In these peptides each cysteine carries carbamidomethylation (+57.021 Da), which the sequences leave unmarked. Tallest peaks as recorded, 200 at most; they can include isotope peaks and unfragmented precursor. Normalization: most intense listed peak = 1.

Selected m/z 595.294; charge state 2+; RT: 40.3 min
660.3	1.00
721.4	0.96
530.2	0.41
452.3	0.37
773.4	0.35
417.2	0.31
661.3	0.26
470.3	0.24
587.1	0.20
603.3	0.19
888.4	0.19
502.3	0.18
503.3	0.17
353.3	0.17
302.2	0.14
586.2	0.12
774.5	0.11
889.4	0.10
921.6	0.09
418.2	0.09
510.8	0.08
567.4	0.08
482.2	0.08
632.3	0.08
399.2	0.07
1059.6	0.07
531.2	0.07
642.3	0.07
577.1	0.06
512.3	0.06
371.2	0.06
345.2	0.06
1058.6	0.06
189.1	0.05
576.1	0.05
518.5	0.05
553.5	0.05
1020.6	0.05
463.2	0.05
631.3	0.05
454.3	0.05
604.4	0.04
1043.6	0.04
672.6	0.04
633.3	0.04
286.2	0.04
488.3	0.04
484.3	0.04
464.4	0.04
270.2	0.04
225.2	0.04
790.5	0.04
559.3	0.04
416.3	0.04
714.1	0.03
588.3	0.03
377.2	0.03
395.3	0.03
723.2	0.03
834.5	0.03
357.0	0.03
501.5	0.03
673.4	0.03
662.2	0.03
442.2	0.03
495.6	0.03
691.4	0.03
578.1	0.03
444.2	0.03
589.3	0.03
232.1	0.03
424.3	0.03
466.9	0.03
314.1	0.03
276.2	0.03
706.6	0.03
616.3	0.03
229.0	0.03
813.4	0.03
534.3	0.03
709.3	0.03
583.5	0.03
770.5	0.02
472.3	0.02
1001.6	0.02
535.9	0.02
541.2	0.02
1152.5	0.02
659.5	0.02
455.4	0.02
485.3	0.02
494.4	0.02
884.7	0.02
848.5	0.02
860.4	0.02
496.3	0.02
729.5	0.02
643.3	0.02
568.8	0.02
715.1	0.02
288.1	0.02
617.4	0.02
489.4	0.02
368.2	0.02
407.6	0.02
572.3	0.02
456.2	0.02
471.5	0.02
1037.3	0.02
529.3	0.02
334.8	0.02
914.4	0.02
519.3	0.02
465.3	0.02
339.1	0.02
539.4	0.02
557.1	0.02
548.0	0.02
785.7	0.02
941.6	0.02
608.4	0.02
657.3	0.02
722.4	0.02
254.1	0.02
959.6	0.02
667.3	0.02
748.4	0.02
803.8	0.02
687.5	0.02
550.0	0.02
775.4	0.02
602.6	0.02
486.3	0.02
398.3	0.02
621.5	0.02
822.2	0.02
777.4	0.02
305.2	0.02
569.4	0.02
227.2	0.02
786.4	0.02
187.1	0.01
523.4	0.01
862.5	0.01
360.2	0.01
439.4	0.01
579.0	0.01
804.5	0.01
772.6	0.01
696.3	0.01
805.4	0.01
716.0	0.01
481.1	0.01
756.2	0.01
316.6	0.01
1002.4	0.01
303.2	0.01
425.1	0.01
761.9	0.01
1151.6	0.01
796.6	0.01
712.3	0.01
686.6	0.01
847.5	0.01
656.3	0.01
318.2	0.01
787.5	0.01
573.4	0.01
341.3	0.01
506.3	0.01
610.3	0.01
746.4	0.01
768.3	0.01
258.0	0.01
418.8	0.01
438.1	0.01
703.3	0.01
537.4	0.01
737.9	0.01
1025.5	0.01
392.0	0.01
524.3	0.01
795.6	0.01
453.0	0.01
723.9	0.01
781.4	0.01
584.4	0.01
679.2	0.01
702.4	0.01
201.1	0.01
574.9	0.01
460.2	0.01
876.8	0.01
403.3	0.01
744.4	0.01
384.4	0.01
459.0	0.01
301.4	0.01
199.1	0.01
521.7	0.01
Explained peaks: 189.1 = b2, 276.2 = y2, 302.2 = b3, 377.2 = y3, 399.2 = b4-H2O, 417.2 = b4, 418.2 = b4 isotope, 502.3 = a5, 512.3 = b5-H2O, 530.2 = b5, 531.2 = b5 isotope, 586.2 = precursor-H2O^2, 587.1 = precursor-NH3^2, 603.3 = y5, 604.4 = y5 isotope, 642.3 = y6-H2O, 660.3 = y6, 661.3 = y6 isotope, 773.4 = y7, 774.5 = y7 isotope, 813.4 = b8, 888.4 = y8, 889.4 = y8 isotope, 1001.6 = y9, 1002.4 = y9 isotope, 1043.6 = b10, 1058.6 = y10
Call: MGLDIGPETEK
Certainty: 0.99
Calculated mass: 1188.5696 Da | Bond coverage: 9 of 10 | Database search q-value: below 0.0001 | From protein: Phosphoglycerate kinase (pgk, U1F9C7) | Protein positions: 298-308 | Organism: Cutibacterium granulosum | Measured neutral mass: 1188.573 Da | Order taken from the database: P7-E8

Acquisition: Organism: Cutibacterium granulosum DSM 20700. The protease used was trypsin. Fragmentation by CID; spectra measured on Orbitrap Fusion Lumos. Fragment m/z values are accurate only to about 0.5.